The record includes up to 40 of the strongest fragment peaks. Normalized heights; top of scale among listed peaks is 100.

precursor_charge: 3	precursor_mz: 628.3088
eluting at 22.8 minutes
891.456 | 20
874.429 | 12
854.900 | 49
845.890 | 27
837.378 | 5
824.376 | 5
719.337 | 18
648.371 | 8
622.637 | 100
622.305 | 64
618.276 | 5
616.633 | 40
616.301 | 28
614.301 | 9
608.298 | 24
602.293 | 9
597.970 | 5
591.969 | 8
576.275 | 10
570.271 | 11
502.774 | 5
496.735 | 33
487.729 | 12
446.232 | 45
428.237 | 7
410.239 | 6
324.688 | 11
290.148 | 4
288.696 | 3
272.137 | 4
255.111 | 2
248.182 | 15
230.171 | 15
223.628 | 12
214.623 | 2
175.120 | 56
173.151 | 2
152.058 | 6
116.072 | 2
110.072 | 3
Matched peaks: y1 (175.120), y2 (290.148), y3 2+ (223.628), y8 2+ (496.735), y10 2+ (618.276), b3 (648.371), b3 2+ (324.688), b5 (891.456), b5 2+ (446.232), b6 2+ (502.774), b10 2+ (719.337), b12 2+ (854.900), y2-H2O (272.137), y3-H2O (428.237), y3-H2O 2+ (214.623), y8-H2O 2+ (487.729), b5-NH3 (874.429), b12-H2O 2+ (845.890), parent-H2O 3+ (622.305), parent-NH3 3+ (622.637), cleaved tag (230.171)
Sequence: [+229.1629]-FRDQDLASC[+57.0215]DRDR
Confidence: 99%
Modifications: a TMT 6/10/11-plex tag on the N-terminus and carbamidomethylation on C9
Chemical formula: C73[13C]4H124N25[15N]O27S
Monoisotopic mass: 1881.8954 Da
Error: +4.8 ppm
Explained intensity: 73%
Protein: Putative RNA-binding protein Luc7-like 2 (LUC7L2, Q9Y383)
Residues: 340-352
Organism: Homo sapiens

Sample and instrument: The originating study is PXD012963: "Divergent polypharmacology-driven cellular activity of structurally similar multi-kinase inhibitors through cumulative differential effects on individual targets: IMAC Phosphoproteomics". Biological source: Homo sapiens. Experimental condition: strain: NCI-H1155; material: cells; health: lung cancer cell line; dose: 1 µM; time: 3 h; extract: IMAC phosphopeptide enrichment; tmt channels: DMSO vehicle, foretinib, cabozantinib (duplicates each). The protein sample was treated with trypsin for digestion. The mass spectrometer used for acquisition was Q Exactive.